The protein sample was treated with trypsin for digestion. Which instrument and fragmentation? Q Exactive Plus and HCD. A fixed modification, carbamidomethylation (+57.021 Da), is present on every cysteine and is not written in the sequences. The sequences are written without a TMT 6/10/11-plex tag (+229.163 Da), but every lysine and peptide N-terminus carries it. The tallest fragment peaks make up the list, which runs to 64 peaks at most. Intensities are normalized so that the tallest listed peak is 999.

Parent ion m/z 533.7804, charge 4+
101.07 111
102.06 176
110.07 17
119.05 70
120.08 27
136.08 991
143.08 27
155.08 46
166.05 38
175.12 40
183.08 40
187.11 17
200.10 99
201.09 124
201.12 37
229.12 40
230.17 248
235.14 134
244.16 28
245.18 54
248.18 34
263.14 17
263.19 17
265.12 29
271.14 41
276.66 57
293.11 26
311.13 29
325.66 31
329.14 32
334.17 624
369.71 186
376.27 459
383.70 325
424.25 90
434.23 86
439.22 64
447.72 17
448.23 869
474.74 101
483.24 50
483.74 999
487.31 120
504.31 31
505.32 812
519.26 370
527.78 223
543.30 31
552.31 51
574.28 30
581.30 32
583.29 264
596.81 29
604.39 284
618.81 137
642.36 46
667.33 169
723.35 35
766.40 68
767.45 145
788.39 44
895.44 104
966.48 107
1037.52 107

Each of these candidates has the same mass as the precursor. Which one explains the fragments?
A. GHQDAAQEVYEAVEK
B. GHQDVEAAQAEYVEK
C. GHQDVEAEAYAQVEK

B; GHQDVEAAQAEYVEK. Count of matched b and y ions: 9 for A, 19 for B and 14 for C.

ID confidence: 0.99
What each peak is: [(483.74, "b7++"), (136.08, "Imm-Y"), (448.23, "b6++"), (505.32, "y2+"), (334.17, "b4++"), (376.27, "y1+"), (519.26, "b8++"), (383.70, "b5++"), (604.39, "y3+"), (583.29, "b9++"), (230.17, "whole tag"), (102.06, "Imm-E"), (667.33, "b4+"), (767.45, "y4+"), (618.81, "b10++"), (235.14, "internal YV-CO"), (201.09, "internal EA"), (487.31, "y2-H2O+"), (101.07, "Imm-Q"), (1037.52, "b8+"), (966.48, "b7+"), (895.44, "b6+"), (474.74, "b7-H2O++"), (200.10, "internal AQ"), (424.25, "b2+"), (766.40, "b5+"), (439.22, "b6-H2O++"), (276.66, "b3++"), (552.31, "b3+"), (271.14, "internal AAQ"), (183.08, "internal EA-H2O"), (229.12, "internal VE"), (201.12, "internal VE-CO"), (329.14, "internal QAE"), (325.66, "b4-NH3++"), (574.28, "b9-H2O++"), (311.13, "internal QAE-H2O"), (265.12, "internal EY-CO"), (244.16, "y2-H2O++"), (143.08, "internal AA"), (293.11, "internal EY"), (110.07, "Imm-H"), (263.14, "internal YV")]